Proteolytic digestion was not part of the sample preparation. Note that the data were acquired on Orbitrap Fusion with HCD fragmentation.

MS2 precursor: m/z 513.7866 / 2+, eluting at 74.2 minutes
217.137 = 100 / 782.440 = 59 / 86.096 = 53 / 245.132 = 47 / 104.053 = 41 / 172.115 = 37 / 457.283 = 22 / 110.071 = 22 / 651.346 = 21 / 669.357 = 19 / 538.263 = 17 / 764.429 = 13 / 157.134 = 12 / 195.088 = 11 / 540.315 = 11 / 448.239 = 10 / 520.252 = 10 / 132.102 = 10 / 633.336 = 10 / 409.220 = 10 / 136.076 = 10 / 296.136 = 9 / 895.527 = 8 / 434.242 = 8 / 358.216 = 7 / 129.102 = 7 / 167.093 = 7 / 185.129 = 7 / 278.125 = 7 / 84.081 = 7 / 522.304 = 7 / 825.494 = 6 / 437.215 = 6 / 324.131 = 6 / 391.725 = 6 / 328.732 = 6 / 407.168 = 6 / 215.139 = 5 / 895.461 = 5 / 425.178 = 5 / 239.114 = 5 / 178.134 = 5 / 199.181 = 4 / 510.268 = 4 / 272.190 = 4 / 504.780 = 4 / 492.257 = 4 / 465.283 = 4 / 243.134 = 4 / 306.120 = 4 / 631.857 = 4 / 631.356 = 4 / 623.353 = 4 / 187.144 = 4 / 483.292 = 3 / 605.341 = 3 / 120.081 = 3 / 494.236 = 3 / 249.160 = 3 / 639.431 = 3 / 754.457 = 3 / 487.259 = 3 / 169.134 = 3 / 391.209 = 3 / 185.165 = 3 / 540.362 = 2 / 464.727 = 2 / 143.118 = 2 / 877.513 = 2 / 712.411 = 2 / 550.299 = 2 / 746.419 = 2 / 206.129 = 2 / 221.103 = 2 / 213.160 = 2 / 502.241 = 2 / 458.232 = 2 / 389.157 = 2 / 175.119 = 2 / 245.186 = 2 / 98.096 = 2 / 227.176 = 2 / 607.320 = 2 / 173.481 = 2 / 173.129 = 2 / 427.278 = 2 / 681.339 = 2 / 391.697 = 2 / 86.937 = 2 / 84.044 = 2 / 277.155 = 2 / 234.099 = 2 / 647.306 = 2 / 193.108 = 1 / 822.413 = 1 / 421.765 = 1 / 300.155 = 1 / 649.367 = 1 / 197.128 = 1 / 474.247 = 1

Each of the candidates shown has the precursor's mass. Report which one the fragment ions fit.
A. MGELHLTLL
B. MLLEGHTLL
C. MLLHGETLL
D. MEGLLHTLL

Answer: B
Per candidate, the matched b and y ions number 7 for A, 14 for B, 12 for C and 8 for D.

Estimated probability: 0.99
Peak annotations: 217.137 -> a2, 782.440 -> y7, 86.096 -> imm(L/I), 245.132 -> b2, 104.053 -> imm(M), 110.071 -> imm(H), 651.346 -> y6-H2O, 669.357 -> y6, 764.429 -> y7-H2O, 195.088 -> internal-GH, 540.315 -> y5, 448.239 -> b8 2+, 132.102 -> y1, 409.220 -> internal-GHTL, 296.136 -> internal-GHT, 895.527 -> y8, 358.216 -> b3, 167.093 -> internal-GH-CO, 278.125 -> internal-GHT-H2O, 522.304 -> y5-H2O, 437.215 -> internal-LEGH, 324.131 -> internal-EGH, 391.725 -> y7 2+, 215.139 -> internal-TL, 425.178 -> internal-EGHT, 239.114 -> internal-HT, 504.780 -> parent-H2O 2+, 465.283 -> y4-H2O, 243.134 -> internal-LE, 306.120 -> internal-EGH-H2O, 187.144 -> internal-TL-CO, 483.292 -> y4, 487.259 -> b4, 877.513 -> y8-H2O, 221.103 -> internal-HT-H2O, 245.186 -> y2, 227.176 -> y2-H2O, 681.339 -> b6, 391.697 -> b7 2+, 84.044 -> imm(E-H2O), 300.155 -> internal-LEG, 197.128 -> internal-TL-H2O